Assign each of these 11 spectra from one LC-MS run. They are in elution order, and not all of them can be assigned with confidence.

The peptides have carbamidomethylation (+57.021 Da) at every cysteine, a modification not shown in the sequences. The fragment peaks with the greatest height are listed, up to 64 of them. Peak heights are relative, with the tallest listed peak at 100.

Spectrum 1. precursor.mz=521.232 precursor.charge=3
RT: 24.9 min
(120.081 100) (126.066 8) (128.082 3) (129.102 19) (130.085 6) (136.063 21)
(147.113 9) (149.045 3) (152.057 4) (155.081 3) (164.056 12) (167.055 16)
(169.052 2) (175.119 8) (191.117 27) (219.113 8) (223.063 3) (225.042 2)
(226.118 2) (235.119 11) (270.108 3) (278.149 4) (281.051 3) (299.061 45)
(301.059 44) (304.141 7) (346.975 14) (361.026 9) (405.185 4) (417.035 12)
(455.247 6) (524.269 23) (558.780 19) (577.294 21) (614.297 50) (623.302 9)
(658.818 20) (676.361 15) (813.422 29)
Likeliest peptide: FAES(ph)PHHVGQSGTK [secure]
Elemental formula: C64H97N20O24P | Cleavages seen: 6 of 13 | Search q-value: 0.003
Interpreted peaks: y1 (147.11) | y6 (577.29) | y7 (676.36) | y8 (813.42) | y10 2+ (524.27) | b2 (219.11) | y1-H2O (129.10) | y1-NH3 (130.09) | y11-H3PO4 2+ (558.78) | y12-H3PO4 2+ (623.30) | y13-H3PO4 2+ (658.82) | a2 (191.12) | int(PH) (235.12) | F immonium (120.08)

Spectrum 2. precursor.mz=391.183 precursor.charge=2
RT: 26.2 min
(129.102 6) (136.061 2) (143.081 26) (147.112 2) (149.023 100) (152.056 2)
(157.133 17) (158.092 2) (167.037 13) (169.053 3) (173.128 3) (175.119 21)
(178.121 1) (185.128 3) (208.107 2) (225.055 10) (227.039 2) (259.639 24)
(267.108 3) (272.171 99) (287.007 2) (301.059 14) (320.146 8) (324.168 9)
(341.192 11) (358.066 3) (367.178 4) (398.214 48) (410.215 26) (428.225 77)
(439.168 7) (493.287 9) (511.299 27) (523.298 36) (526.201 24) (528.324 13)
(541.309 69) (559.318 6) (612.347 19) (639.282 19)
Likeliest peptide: AALSS(ph)PR [secure]
Elemental formula: C29H53N10O13P | Cleavages seen: 5 of 6 | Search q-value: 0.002
Interpreted peaks: y1 (175.12) | y2 (272.17) | y3 (439.17) | y4 (526.20) | y5 (639.28) | y5 2+ (320.15) | b2 (143.08) | y1-NH3 (158.09) | y3-H3PO4 (341.19) | y4-H3PO4 (428.23) | y5-H3PO4 (541.31) | y6-H3PO4 (612.35) | int(AL-CO) (157.13) | int(AL) (185.13)

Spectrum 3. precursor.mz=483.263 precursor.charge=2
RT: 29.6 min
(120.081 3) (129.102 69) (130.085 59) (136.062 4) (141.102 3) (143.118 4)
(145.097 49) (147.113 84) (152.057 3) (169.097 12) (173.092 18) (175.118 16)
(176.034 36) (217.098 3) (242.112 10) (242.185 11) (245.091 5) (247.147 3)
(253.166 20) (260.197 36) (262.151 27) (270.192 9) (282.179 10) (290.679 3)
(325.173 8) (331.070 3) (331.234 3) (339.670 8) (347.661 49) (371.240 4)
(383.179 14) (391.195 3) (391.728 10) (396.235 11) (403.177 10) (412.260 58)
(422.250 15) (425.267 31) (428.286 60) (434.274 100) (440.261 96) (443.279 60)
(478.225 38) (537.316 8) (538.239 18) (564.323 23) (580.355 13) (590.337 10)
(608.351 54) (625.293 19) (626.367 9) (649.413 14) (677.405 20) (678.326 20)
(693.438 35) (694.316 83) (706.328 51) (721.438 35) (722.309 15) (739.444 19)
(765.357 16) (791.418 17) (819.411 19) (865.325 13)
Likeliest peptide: LRTS(ph)PALK [secure]
Elemental formula: C39H73N12O14P | Cleavages seen: 6 of 7 | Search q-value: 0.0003
Interpreted peaks: y1 (147.11) | y2 (260.20) | y3 (331.23) | y4 (428.29) | b2 (270.19) | b3 (371.24) | b4 (538.24) | b6 (706.33) | b7 (819.41) | y1-H2O (129.10) | y1-NH3 (130.09) | y2-H2O (242.19) | y6-H2O (678.33) | b2-NH3 (253.17) | b4-H3PO4 (440.26) | b5-H3PO4 (537.32) | b6-H3PO4 (608.35) | b7-H3PO4 (721.44) | a7 (791.42) | prec-H3PO4 2+ (434.27) | int(PA-CO) (141.10) | int(PA) (169.10) | int(PAL) (282.18)

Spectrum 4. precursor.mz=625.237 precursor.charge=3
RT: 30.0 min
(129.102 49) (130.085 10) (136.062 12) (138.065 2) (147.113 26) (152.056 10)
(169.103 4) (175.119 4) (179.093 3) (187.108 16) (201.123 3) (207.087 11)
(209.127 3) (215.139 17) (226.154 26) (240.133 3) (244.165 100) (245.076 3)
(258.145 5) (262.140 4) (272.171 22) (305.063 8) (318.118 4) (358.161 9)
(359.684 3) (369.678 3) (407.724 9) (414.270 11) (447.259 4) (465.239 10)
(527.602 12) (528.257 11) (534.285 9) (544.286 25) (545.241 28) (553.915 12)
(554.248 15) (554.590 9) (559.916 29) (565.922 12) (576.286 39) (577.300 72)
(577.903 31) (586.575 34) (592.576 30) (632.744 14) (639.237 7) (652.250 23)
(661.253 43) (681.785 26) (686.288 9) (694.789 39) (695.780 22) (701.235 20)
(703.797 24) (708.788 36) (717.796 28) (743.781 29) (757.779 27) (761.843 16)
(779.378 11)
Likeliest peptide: HS(ph)ENET(ph)SDREDGLPK [uncertain]; else HS(ph)ENETS(ph)DREDGLPK [uncertain]
The site of the modification is ambiguous.
Interpreted peaks under the best match: y1 (147.11) | y2 (244.17) | y4 (414.27) | y7 2+ (407.72) | y8 2+ (465.24) | b2 (305.06) | y1-H2O (129.10) | y1-NH3 (130.09) | y2-H2O (226.15) | b2-H3PO4 (207.09) | prec-H3PO4 3+ (592.58)

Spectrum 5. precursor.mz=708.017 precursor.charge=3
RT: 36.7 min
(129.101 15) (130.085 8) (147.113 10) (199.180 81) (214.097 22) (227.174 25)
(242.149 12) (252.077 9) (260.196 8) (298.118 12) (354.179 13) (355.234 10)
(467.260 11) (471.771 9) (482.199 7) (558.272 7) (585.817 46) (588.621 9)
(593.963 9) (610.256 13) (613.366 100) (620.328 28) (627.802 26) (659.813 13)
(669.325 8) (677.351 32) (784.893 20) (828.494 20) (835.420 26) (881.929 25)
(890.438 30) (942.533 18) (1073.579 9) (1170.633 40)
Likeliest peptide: LLQTTNNS(ph)PMNSKPQQIK [secure]
Elemental formula: C86H149N26O32PS | Cleavages seen: 9 of 17 | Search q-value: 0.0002
Interpreted peaks: y1 (147.11) | y2 (260.20) | y5 (613.37) | y7 (828.49) | y8 (942.53) | y8 2+ (471.77) | y9 (1073.58) | y10 (1170.63) | y10 2+ (585.82) | b2 (227.17) | b3 (355.23) | y1-H2O (129.10) | y1-NH3 (130.09) | y11-H3PO4 2+ (620.33) | y12-H3PO4 2+ (677.35) | y14-H3PO4 2+ (784.89) | y15-H3PO4 2+ (835.42) | a2 (199.18) | int(LQ) (242.15) | int(PQQ) (354.18) | int(PQQI) (467.26) | int(PMNSK) (558.27)

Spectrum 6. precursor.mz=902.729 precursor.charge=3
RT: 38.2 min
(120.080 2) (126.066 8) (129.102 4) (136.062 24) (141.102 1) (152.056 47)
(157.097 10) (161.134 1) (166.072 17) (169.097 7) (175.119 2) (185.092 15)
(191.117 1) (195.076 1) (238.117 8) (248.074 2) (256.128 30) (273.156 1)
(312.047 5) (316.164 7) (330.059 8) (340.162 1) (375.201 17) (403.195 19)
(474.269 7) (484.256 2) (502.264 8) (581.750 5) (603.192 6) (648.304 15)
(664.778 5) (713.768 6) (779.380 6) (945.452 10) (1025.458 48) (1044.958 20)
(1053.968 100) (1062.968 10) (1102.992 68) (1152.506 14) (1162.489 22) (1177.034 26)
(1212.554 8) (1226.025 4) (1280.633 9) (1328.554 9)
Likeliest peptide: SPAFVGPGRPGEQPS(ph)PCQEGSQGGSR [probable]
Elemental formula: C108H169N36O42PS | Cleavages seen: 8 of 25 | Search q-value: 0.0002
Interpreted peaks: y1 (175.12) | y7 (648.30) | y11 (1162.49) | y11 2+ (581.75) | y13 2+ (713.77) | y23 2+ (1226.03) | b2 (185.09) | b3 (256.13) | b4 (403.20) | b5 (502.26) | b13 (1280.63) | y13-H3PO4 (1328.55) | y13-H3PO4 2+ (664.78) | y20-H3PO4 2+ (1025.46) | y21-H3PO4 2+ (1053.97) | y23-H3PO4 2+ (1177.03) | y24-H3PO4 2+ (1212.55) | b3-H2O (238.12) | b5-H2O (484.26) | a2 (157.10) | a4 (375.20) | a5 (474.27) | int(PA-CO) (141.10) | int(PA) (169.10) | int(PAF) (316.16) | F immonium (120.08)

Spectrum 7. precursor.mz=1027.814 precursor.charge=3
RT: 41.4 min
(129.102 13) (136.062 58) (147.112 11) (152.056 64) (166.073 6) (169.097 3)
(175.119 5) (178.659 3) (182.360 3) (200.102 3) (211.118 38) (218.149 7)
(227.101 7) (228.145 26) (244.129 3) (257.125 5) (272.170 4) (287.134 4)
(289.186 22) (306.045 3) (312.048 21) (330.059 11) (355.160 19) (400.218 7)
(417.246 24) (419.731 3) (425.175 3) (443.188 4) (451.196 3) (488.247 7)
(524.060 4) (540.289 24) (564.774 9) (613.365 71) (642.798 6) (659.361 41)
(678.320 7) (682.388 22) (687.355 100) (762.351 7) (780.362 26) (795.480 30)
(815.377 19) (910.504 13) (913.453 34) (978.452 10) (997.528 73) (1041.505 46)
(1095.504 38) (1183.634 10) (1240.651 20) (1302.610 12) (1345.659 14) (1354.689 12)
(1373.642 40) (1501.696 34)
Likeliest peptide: ARPSQFPEQSSSAQQNGSVSDIS(ph)PVQAAK [secure]
Elemental formula: C125H202N39O50P | Cleavages seen: 17 of 28 | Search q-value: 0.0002
Interpreted peaks: y1 (147.11) | y2 (218.15) | y3 (289.19) | y4 (417.25) | y6 (613.37) | y7 (780.36) | y10 (1095.50) | b2 (228.15) | b5 (540.29) | b6 (687.36) | b8 (913.45) | b9 (1041.51) | b10 2+ (564.77) | b12 (1302.61) | b13 (1373.64) | b14 (1501.70) | b15 2+ (815.38) | y1-H2O (129.10) | y4-NH3 (400.22) | y7-H3PO4 (682.39) | y7-H2O (762.35) | y8-H3PO4 (795.48) | y9-H3PO4 (910.50) | y10-H3PO4 (997.53) | y12-H3PO4 (1183.63) | y13-H3PO4 (1240.65) | y14-H3PO4 (1354.69) | b2-NH3 (211.12) | b12-H2O 2+ (642.80) | b13-H2O 2+ (678.32) | a6 (659.36) | int(AQ) (200.10) | int(PE) (227.10) | int(GSV) (244.13) | int(QQ) (257.13) | int(SAQ) (287.13) | int(PEQ) (355.16)

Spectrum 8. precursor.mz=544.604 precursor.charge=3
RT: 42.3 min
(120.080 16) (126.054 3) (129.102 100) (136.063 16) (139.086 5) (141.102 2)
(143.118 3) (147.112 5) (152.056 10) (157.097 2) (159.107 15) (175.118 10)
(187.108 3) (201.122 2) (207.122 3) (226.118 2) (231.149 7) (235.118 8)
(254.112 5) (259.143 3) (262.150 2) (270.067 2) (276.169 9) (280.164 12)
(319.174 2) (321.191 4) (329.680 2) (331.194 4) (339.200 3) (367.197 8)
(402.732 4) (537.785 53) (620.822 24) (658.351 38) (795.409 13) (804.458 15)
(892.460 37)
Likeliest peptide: FKPSS(ph)LPHPLEGSR [uncertain]; else FKPS(ph)SLPHPLEGSR [uncertain]
The site of the modification is ambiguous.
Interpreted peaks under the best match: y1 (175.12) | y2 (262.15) | y3 (319.17) | y6 (658.35) | y6 2+ (329.68) | y7 (795.41) | y8 (892.46) | b2 (276.17) | y10-H3PO4 2+ (537.79) | b2-NH3 (259.14) | int(PH-CO) (207.12) | int(PH) (235.12) | F immonium (120.08)

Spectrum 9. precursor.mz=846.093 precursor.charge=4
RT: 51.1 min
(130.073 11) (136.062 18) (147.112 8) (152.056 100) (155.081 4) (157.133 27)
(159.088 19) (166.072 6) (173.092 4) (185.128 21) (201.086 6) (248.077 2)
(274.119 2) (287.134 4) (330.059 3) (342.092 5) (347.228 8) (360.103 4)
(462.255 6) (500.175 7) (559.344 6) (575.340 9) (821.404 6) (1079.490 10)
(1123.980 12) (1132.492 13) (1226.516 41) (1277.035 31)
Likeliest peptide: LAEDDWTGMES(ph)EEENKKDDEEMDIDTVK [uncertain]; else LAEDDWT(ph)GMESEEENKKDDEEMDIDTVK [outside chance]
The site of the modification is ambiguous.
Interpreted peaks under the best match: y1 (147.11) | y3 (347.23) | y4 (462.26) | y5 (575.34) | y7 (821.40) | y9 (1079.49) | b2 (185.13) | a2 (157.13) | int(EDD-H2O) (342.09) | int(EDD) (360.10)

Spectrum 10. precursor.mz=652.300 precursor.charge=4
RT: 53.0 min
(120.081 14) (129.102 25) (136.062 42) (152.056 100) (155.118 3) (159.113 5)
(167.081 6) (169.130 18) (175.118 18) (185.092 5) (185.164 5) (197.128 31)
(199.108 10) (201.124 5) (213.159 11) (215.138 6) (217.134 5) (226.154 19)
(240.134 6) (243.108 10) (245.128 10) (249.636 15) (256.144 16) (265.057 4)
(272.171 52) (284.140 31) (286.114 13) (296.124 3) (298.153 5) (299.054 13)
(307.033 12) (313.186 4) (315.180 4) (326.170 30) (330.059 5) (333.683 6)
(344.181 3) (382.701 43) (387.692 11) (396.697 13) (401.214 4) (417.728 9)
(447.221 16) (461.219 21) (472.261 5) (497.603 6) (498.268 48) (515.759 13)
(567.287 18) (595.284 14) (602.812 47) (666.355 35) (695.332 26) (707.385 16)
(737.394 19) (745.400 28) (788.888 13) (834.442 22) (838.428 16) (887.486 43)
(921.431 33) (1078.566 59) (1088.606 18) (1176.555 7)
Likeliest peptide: KPSPSES(ph)PEPWKPFPAVS(ph)PEPR [favoured]; else KPSPS(ph)ESPEPWKPFPAVS(ph)PEPR [outside chance]
The site of the modification is ambiguous.
Interpreted peaks under the best match: y1 (175.12) | y2 (272.17) | y3 (401.21) | y4 (498.27) | y4 2+ (249.64) | b2 (226.15) | b3 (313.19) | y5-H3PO4 (567.29) | y6-H3PO4 (666.36) | y6-H3PO4 2+ (333.68) | y7-H3PO4 (737.39) | y8-H3PO4 (834.44) | y8-H3PO4 2+ (417.73) | y10-H3PO4 (1078.57) | y13-H3PO4 2+ (745.40) | b5-H2O 2+ (240.13) | b7-H3PO4 (695.33) | b8-H3PO4 2+ (396.70) | b9-H3PO4 (921.43) | b9-H3PO4 2+ (461.22) | b14-H3PO4 2+ (788.89) | int(PS-H2O) (167.08) | int(PS) (185.09) | int(PF-CO) (217.13) | int(PF) (245.13) | int(PW-CO) (256.14) | int(S(ph)P) (265.06) | int(PW) (284.14) | int(WK) (315.18) | F immonium (120.08)

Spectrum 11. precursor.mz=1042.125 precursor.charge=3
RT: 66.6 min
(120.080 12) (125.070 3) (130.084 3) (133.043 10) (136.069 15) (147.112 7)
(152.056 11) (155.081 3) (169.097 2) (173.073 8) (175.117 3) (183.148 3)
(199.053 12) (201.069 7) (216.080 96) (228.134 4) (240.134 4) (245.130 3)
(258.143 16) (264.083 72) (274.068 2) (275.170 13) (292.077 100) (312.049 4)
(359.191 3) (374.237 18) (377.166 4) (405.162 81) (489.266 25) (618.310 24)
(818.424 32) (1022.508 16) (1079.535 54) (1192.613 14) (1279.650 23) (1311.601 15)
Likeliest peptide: CMLFSSALVSSHS(ph)DNESLGGFSIEDVQK [outside chance]; else CMLFSSALVS(ph)SHSDNESLGGFSIEDVQK [outside chance]; else CMLFSSALVSS(ph)HSDNESLGGFSIEDVQK [outside chance]; else CMLFSS(ph)ALVSSHSDNESLGGFSIEDVQK [outside chance]
The site of the modification is ambiguous.
Interpreted peaks under the best match: y1 (147.11) | y2 (275.17) | y3 (374.24) | y4 (489.27) | y5 (618.31) | y7 (818.42) | y9 (1022.51) | y10 (1079.54) | y11 (1192.61) | y12 (1279.65) | b2 (292.08) | b3 (405.16) | y1-NH3 (130.08) | y2-NH3 (258.14) | y25-H3PO4 2+ (1311.60) | b2-H2O (274.07) | a1 (133.04) | a2 (264.08) | a3 (377.17) | int(VQ) (228.13) | int(ML) (245.13) | int(SSAL) (359.19) | F immonium (120.08)

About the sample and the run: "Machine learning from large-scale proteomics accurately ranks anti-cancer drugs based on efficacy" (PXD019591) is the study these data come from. Species sampled: Homo sapiens. Sample conditions: material: cancer cell line. Digested with trypsin. What were the spectra measured on? Q Exactive Plus.